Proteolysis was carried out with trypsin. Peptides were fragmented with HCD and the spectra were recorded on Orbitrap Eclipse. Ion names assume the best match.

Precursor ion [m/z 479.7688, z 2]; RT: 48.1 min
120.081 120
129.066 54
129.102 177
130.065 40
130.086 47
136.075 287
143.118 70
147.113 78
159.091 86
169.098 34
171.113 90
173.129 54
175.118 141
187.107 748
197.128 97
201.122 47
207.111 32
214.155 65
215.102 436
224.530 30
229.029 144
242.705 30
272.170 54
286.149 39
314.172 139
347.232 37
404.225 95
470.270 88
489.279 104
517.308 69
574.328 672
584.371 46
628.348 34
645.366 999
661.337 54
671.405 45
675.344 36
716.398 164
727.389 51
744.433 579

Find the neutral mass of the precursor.
By the relation M = (m/z − 1.00728) × 2, M is 957.523 Da.

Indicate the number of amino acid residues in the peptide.
9 residues.

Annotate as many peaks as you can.
y1 = 175.118, y3 = 404.225, y4 = 517.308, y5 = 574.328, y6 = 645.366, y7 = 744.433, b2 = 215.102, b3 = 314.172, y2-NH3 = 286.149, a2 = 187.107, AG internal = 129.066, VA-CO internal = 143.118, VA internal = 171.113

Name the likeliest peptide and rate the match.
1. DVVAGLTQR	confident, 99%

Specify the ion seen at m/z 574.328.
Ion y5 is the peak at m/z 574.328: the last 5 residues (GLTQR), charge 1+.

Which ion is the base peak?
Ion y6 is the peak at m/z 645.366: the last 6 residues (AGLTQR), charge 1+.